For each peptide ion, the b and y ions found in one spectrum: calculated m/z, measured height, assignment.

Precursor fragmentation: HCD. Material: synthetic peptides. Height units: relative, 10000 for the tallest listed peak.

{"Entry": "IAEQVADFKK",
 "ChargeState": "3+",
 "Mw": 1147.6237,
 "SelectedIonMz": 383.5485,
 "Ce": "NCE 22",
 "ions": [
  {"x": 518.277, "intensity": 10000, "annotation": "y9++"},
  {"x": 482.759, "intensity": 2200, "annotation": "y8++"},
  {"x": 608.340, "intensity": 2100, "annotation": "y5"},
  {"x": 537.303, "intensity": 1600, "annotation": "y4"},
  {"x": 185.128, "intensity": 1100, "annotation": "b2"},
  {"x": 707.409, "intensity": 1100, "annotation": "y6"},
  {"x": 442.230, "intensity": 1000, "annotation": "b4"},
  {"x": 418.237, "intensity": 800, "annotation": "y7++"},
  {"x": 422.276, "intensity": 700, "annotation": "y3"},
  {"x": 541.298, "intensity": 600, "annotation": "b5"},
  {"x": 835.467, "intensity": 600, "annotation": "y7"},
  {"x": 211.642, "intensity": 400, "annotation": "y3++"},
  {"x": 304.674, "intensity": 400, "annotation": "y5++"},
  {"x": 147.113, "intensity": 300, "annotation": "y1"},
  {"x": 275.208, "intensity": 200, "annotation": "y2"},
  {"x": 314.171, "intensity": 200, "annotation": "b3"},
  {"x": 354.208, "intensity": 200, "annotation": "y6++"}
]}

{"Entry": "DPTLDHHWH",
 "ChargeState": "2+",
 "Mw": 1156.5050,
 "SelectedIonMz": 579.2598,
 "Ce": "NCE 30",
 "ions": [
  {"x": 521.746, "intensity": 10000, "annotation": "y8++"},
  {"x": 156.077, "intensity": 6899, "annotation": "y1"},
  {"x": 342.156, "intensity": 2500, "annotation": "y2"},
  {"x": 731.301, "intensity": 2200, "annotation": "y5"},
  {"x": 314.135, "intensity": 2100, "annotation": "b3"},
  {"x": 473.220, "intensity": 2000, "annotation": "y7++"},
  {"x": 616.274, "intensity": 2000, "annotation": "y4"},
  {"x": 479.215, "intensity": 1899, "annotation": "y3"},
  {"x": 844.385, "intensity": 1899, "annotation": "y6"},
  {"x": 945.433, "intensity": 1700, "annotation": "y7"},
  {"x": 213.087, "intensity": 1500, "annotation": "b2"},
  {"x": 1002.443, "intensity": 1500, "annotation": "b8"},
  {"x": 816.363, "intensity": 1200, "annotation": "b7"},
  {"x": 422.696, "intensity": 900, "annotation": "y6++"},
  {"x": 427.219, "intensity": 700, "annotation": "b4"},
  {"x": 542.246, "intensity": 700, "annotation": "b5"},
  {"x": 679.305, "intensity": 500, "annotation": "b6"},
  {"x": 308.641, "intensity": 200, "annotation": "y4++"},
  {"x": 501.725, "intensity": 200, "annotation": "b8++"}
]}

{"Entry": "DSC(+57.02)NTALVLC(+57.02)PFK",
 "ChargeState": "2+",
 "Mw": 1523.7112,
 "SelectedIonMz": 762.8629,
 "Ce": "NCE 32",
 "ions": [
  {"x": 391.234, "intensity": 10000, "annotation": "y3"},
  {"x": 763.417, "intensity": 5898, "annotation": "y6"},
  {"x": 551.265, "intensity": 5801, "annotation": "y4"},
  {"x": 876.501, "intensity": 5498, "annotation": "y7"},
  {"x": 664.349, "intensity": 4900, "annotation": "y5"},
  {"x": 947.538, "intensity": 4800, "annotation": "y8"},
  {"x": 1048.586, "intensity": 2500, "annotation": "y9"},
  {"x": 1162.629, "intensity": 2200, "annotation": "y10"},
  {"x": 147.113, "intensity": 2000, "annotation": "y1"},
  {"x": 203.066, "intensity": 1300, "annotation": "b2"},
  {"x": 294.181, "intensity": 1200, "annotation": "y2"},
  {"x": 363.097, "intensity": 1200, "annotation": "b3"},
  {"x": 578.188, "intensity": 1100, "annotation": "b5"},
  {"x": 649.225, "intensity": 500, "annotation": "b6"},
  {"x": 762.309, "intensity": 400, "annotation": "b7"},
  {"x": 1322.660, "intensity": 300, "annotation": "y11"},
  {"x": 477.140, "intensity": 200, "annotation": "b4"}
]}

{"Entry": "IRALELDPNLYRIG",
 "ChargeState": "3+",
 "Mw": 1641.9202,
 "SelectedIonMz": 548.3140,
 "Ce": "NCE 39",
 "ions": [
  {"x": 811.467, "intensity": 10000, "annotation": "b7"},
  {"x": 583.356, "intensity": 9102, "annotation": "b5"},
  {"x": 508.288, "intensity": 6201, "annotation": "y4"},
  {"x": 621.372, "intensity": 5400, "annotation": "y5"},
  {"x": 735.415, "intensity": 5400, "annotation": "y6"},
  {"x": 832.468, "intensity": 4600, "annotation": "y7"},
  {"x": 454.314, "intensity": 2200, "annotation": "b4"},
  {"x": 345.224, "intensity": 1801, "annotation": "y3"},
  {"x": 696.440, "intensity": 1700, "annotation": "b6"},
  {"x": 416.737, "intensity": 1200, "annotation": "y7++"},
  {"x": 270.192, "intensity": 900, "annotation": "b2"},
  {"x": 1022.563, "intensity": 800, "annotation": "b9"},
  {"x": 341.230, "intensity": 600, "annotation": "b3"},
  {"x": 189.123, "intensity": 500, "annotation": "y2"},
  {"x": 292.182, "intensity": 300, "annotation": "b5++"}
]}

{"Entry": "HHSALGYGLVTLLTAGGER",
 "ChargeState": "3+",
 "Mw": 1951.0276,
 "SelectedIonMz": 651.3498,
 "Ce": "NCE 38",
 "ions": [
  {"x": 703.373, "intensity": 10000, "annotation": "y7"},
  {"x": 590.289, "intensity": 9800, "annotation": "y6"},
  {"x": 823.385, "intensity": 9800, "annotation": "b8"},
  {"x": 917.505, "intensity": 6802, "annotation": "y9"},
  {"x": 936.469, "intensity": 6099, "annotation": "b9"},
  {"x": 412.196, "intensity": 4900, "annotation": "b8++"},
  {"x": 489.242, "intensity": 4700, "annotation": "y5"},
  {"x": 418.204, "intensity": 4399, "annotation": "y4"},
  {"x": 275.125, "intensity": 3899, "annotation": "b2"},
  {"x": 816.457, "intensity": 3601, "annotation": "y8"},
  {"x": 603.300, "intensity": 3201, "annotation": "b6"},
  {"x": 175.119, "intensity": 3101, "annotation": "y1"},
  {"x": 546.278, "intensity": 2400, "annotation": "b5"},
  {"x": 1016.573, "intensity": 2100, "annotation": "y10"},
  {"x": 468.738, "intensity": 1899, "annotation": "b9++"},
  {"x": 766.363, "intensity": 1700, "annotation": "b7"},
  {"x": 383.685, "intensity": 1100, "annotation": "b7++"},
  {"x": 1035.537, "intensity": 1000, "annotation": "b10"},
  {"x": 433.194, "intensity": 900, "annotation": "b4"},
  {"x": 518.272, "intensity": 900, "annotation": "b10++"},
  {"x": 361.183, "intensity": 800, "annotation": "y3"},
  {"x": 568.796, "intensity": 800, "annotation": "b11++"},
  {"x": 362.157, "intensity": 500, "annotation": "b3"},
  {"x": 302.154, "intensity": 400, "annotation": "b6++"},
  {"x": 304.162, "intensity": 200, "annotation": "y2"},
  {"x": 625.338, "intensity": 200, "annotation": "b12++"},
  {"x": 1136.585, "intensity": 200, "annotation": "b11"}
]}

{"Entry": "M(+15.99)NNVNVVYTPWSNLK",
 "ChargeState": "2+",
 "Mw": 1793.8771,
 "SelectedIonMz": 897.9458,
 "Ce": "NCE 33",
 "ions": [
  {"x": 744.404, "intensity": 10000, "annotation": "y6"},
  {"x": 1107.583, "intensity": 5498, "annotation": "y9"},
  {"x": 475.197, "intensity": 4500, "annotation": "b4"},
  {"x": 262.086, "intensity": 4299, "annotation": "b2"},
  {"x": 376.129, "intensity": 3999, "annotation": "b3"},
  {"x": 845.452, "intensity": 3799, "annotation": "y7"},
  {"x": 1008.515, "intensity": 3501, "annotation": "y8"},
  {"x": 1320.695, "intensity": 3401, "annotation": "y11"},
  {"x": 461.272, "intensity": 3201, "annotation": "y4"},
  {"x": 374.240, "intensity": 1500, "annotation": "y3"},
  {"x": 688.308, "intensity": 1500, "annotation": "b6"},
  {"x": 1206.652, "intensity": 1500, "annotation": "y10"},
  {"x": 147.113, "intensity": 1200, "annotation": "y1"},
  {"x": 260.197, "intensity": 900, "annotation": "y2"}
]}

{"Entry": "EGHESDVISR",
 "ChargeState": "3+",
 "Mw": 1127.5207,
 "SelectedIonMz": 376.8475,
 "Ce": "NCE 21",
 "ions": [
  {"x": 375.235, "intensity": 10000, "annotation": "y3"},
  {"x": 262.151, "intensity": 7700, "annotation": "y2"},
  {"x": 655.232, "intensity": 3501, "annotation": "b6"},
  {"x": 754.300, "intensity": 2100, "annotation": "b7"},
  {"x": 188.121, "intensity": 1400, "annotation": "y3++"},
  {"x": 474.303, "intensity": 1200, "annotation": "y4"},
  {"x": 175.119, "intensity": 700, "annotation": "y1"},
  {"x": 328.120, "intensity": 400, "annotation": "b6++"},
  {"x": 237.655, "intensity": 300, "annotation": "y4++"},
  {"x": 500.246, "intensity": 300, "annotation": "y9++"},
  {"x": 324.130, "intensity": 200, "annotation": "b3"},
  {"x": 453.173, "intensity": 200, "annotation": "b4"},
  {"x": 589.330, "intensity": 200, "annotation": "y5"},
  {"x": 540.205, "intensity": 100, "annotation": "b5"}
]}

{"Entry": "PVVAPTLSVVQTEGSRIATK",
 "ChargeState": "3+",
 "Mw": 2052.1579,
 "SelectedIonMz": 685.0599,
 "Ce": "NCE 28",
 "ions": [
  {"x": 843.973, "intensity": 10000, "annotation": "y16++"},
  {"x": 929.026, "intensity": 8301, "annotation": "y18++"},
  {"x": 879.491, "intensity": 5298, "annotation": "y17++"},
  {"x": 197.128, "intensity": 4700, "annotation": "b2"},
  {"x": 296.197, "intensity": 2700, "annotation": "b3"},
  {"x": 367.234, "intensity": 1801, "annotation": "b4"},
  {"x": 978.560, "intensity": 1100, "annotation": "y19++"},
  {"x": 962.527, "intensity": 1000, "annotation": "y9"},
  {"x": 1090.585, "intensity": 1000, "annotation": "y10"},
  {"x": 1189.654, "intensity": 900, "annotation": "y11"},
  {"x": 732.436, "intensity": 600, "annotation": "y7"},
  {"x": 861.479, "intensity": 500, "annotation": "y8"},
  {"x": 1375.754, "intensity": 500, "annotation": "y13"},
  {"x": 688.381, "intensity": 400, "annotation": "y13++"},
  {"x": 744.923, "intensity": 400, "annotation": "y14++"},
  {"x": 795.446, "intensity": 400, "annotation": "y15++"},
  {"x": 147.113, "intensity": 300, "annotation": "y1"},
  {"x": 248.160, "intensity": 300, "annotation": "y2"},
  {"x": 319.198, "intensity": 300, "annotation": "y3"},
  {"x": 595.330, "intensity": 300, "annotation": "y11++"},
  {"x": 432.282, "intensity": 200, "annotation": "y4"},
  {"x": 464.287, "intensity": 200, "annotation": "b5"},
  {"x": 1288.722, "intensity": 200, "annotation": "y12"}
]}

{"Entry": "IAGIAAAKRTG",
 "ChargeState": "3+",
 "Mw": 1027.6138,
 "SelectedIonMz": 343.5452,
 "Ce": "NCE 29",
 "ions": [
  {"x": 674.394, "intensity": 10000, "annotation": "y7"},
  {"x": 603.357, "intensity": 7002, "annotation": "y6"},
  {"x": 458.272, "intensity": 6602, "annotation": "y10++"},
  {"x": 337.701, "intensity": 6299, "annotation": "y7++"},
  {"x": 532.320, "intensity": 4800, "annotation": "y5"},
  {"x": 422.754, "intensity": 4099, "annotation": "y9++"},
  {"x": 242.150, "intensity": 3401, "annotation": "b3"},
  {"x": 302.182, "intensity": 2300, "annotation": "y6++"},
  {"x": 461.283, "intensity": 1801, "annotation": "y4"},
  {"x": 394.243, "intensity": 1400, "annotation": "y8++"},
  {"x": 185.128, "intensity": 1200, "annotation": "b2"},
  {"x": 266.664, "intensity": 900, "annotation": "y5++"},
  {"x": 333.188, "intensity": 800, "annotation": "y3"},
  {"x": 787.478, "intensity": 300, "annotation": "y8"},
  {"x": 844.500, "intensity": 200, "annotation": "y9"}
]}

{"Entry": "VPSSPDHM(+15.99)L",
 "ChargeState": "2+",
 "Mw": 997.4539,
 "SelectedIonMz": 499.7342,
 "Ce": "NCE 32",
 "ions": [
  {"x": 450.200, "intensity": 10000, "annotation": "y8++"},
  {"x": 802.340, "intensity": 6201, "annotation": "y7"},
  {"x": 628.276, "intensity": 5298, "annotation": "y5"},
  {"x": 715.308, "intensity": 3799, "annotation": "y6"},
  {"x": 416.196, "intensity": 1899, "annotation": "y3"},
  {"x": 899.393, "intensity": 1899, "annotation": "y8"},
  {"x": 197.128, "intensity": 1801, "annotation": "b2"},
  {"x": 279.137, "intensity": 1500, "annotation": "y2"},
  {"x": 720.331, "intensity": 900, "annotation": "b7"},
  {"x": 314.642, "intensity": 700, "annotation": "y5++"},
  {"x": 531.223, "intensity": 600, "annotation": "y4"},
  {"x": 360.669, "intensity": 500, "annotation": "b7++"},
  {"x": 132.102, "intensity": 400, "annotation": "y1"},
  {"x": 284.160, "intensity": 300, "annotation": "b3"},
  {"x": 358.158, "intensity": 300, "annotation": "y6++"},
  {"x": 371.193, "intensity": 300, "annotation": "b4"},
  {"x": 434.187, "intensity": 300, "annotation": "b8++"},
  {"x": 583.272, "intensity": 300, "annotation": "b6"},
  {"x": 468.245, "intensity": 100, "annotation": "b5"}
]}

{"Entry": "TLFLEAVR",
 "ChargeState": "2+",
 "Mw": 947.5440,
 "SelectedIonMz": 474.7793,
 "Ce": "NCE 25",
 "ions": [
  {"x": 734.420, "intensity": 10000, "annotation": "y6"},
  {"x": 215.139, "intensity": 5498, "annotation": "b2"},
  {"x": 474.267, "intensity": 3401, "annotation": "y4"},
  {"x": 587.351, "intensity": 3301, "annotation": "y5"},
  {"x": 367.713, "intensity": 1300, "annotation": "y6++"},
  {"x": 362.207, "intensity": 1200, "annotation": "b3"},
  {"x": 345.224, "intensity": 800, "annotation": "y3"},
  {"x": 175.119, "intensity": 300, "annotation": "y1"},
  {"x": 274.187, "intensity": 200, "annotation": "y2"},
  {"x": 424.255, "intensity": 200, "annotation": "y7++"},
  {"x": 847.504, "intensity": 100, "annotation": "y7"}
]}

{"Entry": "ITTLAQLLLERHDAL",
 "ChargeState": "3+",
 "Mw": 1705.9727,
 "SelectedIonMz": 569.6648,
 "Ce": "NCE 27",
 "ions": [
  {"x": 746.928, "intensity": 10000, "annotation": "y13++"},
  {"x": 797.452, "intensity": 6201, "annotation": "y14++"},
  {"x": 215.139, "intensity": 3101, "annotation": "b2"},
  {"x": 639.862, "intensity": 3101, "annotation": "y11++"},
  {"x": 696.404, "intensity": 2500, "annotation": "y12++"},
  {"x": 853.453, "intensity": 900, "annotation": "y7"},
  {"x": 604.343, "intensity": 700, "annotation": "y10++"},
  {"x": 740.369, "intensity": 700, "annotation": "y6"},
  {"x": 966.537, "intensity": 700, "annotation": "y8"},
  {"x": 611.326, "intensity": 500, "annotation": "y5"},
  {"x": 788.446, "intensity": 500, "annotation": "b14++"},
  {"x": 1079.621, "intensity": 400, "annotation": "y9"},
  {"x": 455.225, "intensity": 300, "annotation": "y4"},
  {"x": 132.102, "intensity": 200, "annotation": "y1"},
  {"x": 316.187, "intensity": 200, "annotation": "b3"},
  {"x": 540.314, "intensity": 200, "annotation": "y9++"},
  {"x": 1207.679, "intensity": 200, "annotation": "y10"},
  {"x": 203.139, "intensity": 100, "annotation": "y2"},
  {"x": 427.230, "intensity": 100, "annotation": "y7++"},
  {"x": 483.772, "intensity": 100, "annotation": "y8++"},
  {"x": 628.366, "intensity": 100, "annotation": "b6"},
  {"x": 1278.716, "intensity": 100, "annotation": "y11"}
]}

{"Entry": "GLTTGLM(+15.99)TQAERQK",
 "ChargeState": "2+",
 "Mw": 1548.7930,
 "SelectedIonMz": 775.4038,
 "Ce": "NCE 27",
 "ions": [
  {"x": 690.349, "intensity": 10000, "annotation": "b7"},
  {"x": 639.827, "intensity": 7500, "annotation": "y11++"},
  {"x": 860.458, "intensity": 5000, "annotation": "y7"},
  {"x": 1007.494, "intensity": 5000, "annotation": "y8"},
  {"x": 1177.599, "intensity": 5000, "annotation": "y10"},
  {"x": 589.303, "intensity": 2500, "annotation": "y10++"}
]}

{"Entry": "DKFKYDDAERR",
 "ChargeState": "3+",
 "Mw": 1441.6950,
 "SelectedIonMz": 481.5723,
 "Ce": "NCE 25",
 "ions": [
  {"x": 600.294, "intensity": 10000, "annotation": "y9++"},
  {"x": 266.154, "intensity": 3101, "annotation": "y4++"},
  {"x": 526.760, "intensity": 2900, "annotation": "y8++"},
  {"x": 323.667, "intensity": 2000, "annotation": "y5++"},
  {"x": 462.712, "intensity": 1200, "annotation": "y7++"},
  {"x": 244.129, "intensity": 1000, "annotation": "b2"},
  {"x": 166.114, "intensity": 900, "annotation": "y2++"},
  {"x": 912.410, "intensity": 900, "annotation": "b7"},
  {"x": 797.383, "intensity": 700, "annotation": "b6"},
  {"x": 391.198, "intensity": 500, "annotation": "b3"},
  {"x": 1112.490, "intensity": 400, "annotation": "b9"},
  {"x": 634.799, "intensity": 300, "annotation": "b10++"},
  {"x": 175.119, "intensity": 200, "annotation": "y1"},
  {"x": 519.293, "intensity": 200, "annotation": "b4"},
  {"x": 331.220, "intensity": 100, "annotation": "y2"},
  {"x": 381.180, "intensity": 100, "annotation": "y6++"},
  {"x": 531.300, "intensity": 100, "annotation": "y4"},
  {"x": 664.341, "intensity": 100, "annotation": "y10++"}
]}